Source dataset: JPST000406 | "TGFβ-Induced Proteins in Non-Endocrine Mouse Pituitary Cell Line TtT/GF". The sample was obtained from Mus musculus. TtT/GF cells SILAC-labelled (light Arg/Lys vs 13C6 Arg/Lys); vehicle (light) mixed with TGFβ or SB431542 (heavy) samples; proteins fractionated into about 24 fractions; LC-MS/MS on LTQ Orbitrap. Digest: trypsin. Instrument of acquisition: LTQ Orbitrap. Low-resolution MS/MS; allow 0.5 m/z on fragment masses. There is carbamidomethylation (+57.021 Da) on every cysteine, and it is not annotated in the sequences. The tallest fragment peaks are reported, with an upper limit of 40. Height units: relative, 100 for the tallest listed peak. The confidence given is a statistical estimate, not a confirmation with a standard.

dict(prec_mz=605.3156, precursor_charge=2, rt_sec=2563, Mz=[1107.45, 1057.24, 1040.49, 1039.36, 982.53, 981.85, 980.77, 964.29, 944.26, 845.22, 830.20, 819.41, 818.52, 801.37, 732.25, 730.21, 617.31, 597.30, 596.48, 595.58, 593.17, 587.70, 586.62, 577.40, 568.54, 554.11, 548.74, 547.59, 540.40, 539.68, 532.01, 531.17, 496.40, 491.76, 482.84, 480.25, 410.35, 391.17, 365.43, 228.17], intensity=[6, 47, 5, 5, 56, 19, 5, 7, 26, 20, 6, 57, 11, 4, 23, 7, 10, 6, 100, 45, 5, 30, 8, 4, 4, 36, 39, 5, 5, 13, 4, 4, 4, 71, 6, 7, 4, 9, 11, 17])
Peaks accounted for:
m/z 365.43: y3 +VIK[+6.0201]
m/z 480.25: y4 +D
m/z 617.31: y5 +H
m/z 732.25: y6 +D
m/z 819.41: y7 +S
m/z 410.35: y7^2
m/z 982.53: y8 +Y
m/z 491.76: y8^2
m/z 548.74: y9^2 +N
m/z 228.17: b2 +LN
m/z 391.17: b3 +Y
m/z 593.17: b5 +SD
m/z 730.21: b6 +H
m/z 845.22: b7 +D
m/z 944.26: b8 +V
m/z 1057.24: b9 +I
m/z 801.37: y7-H2O
m/z 964.29: y8-H2O
m/z 482.84: y8-H2O^2
m/z 539.68: y9-H2O^2
m/z 1039.36: b9-H2O
m/z 1040.49: b9-NH3
m/z 596.48: p-H2O^2
Suggested sequence: LNYSDHDVIK[+6.0201] (confidence 99%)
Precursor error: +2.8 ppm | Share of listed intensity explained: 73% | Backbone bonds with an ion: 9 of 9 | Source protein: AP-2 complex subunit mu (Ap2m1, P84091) | Location: 411-420 | Species: Mus musculus | Neutral mass: 1208.617 Da | Residues the ladder does not order: none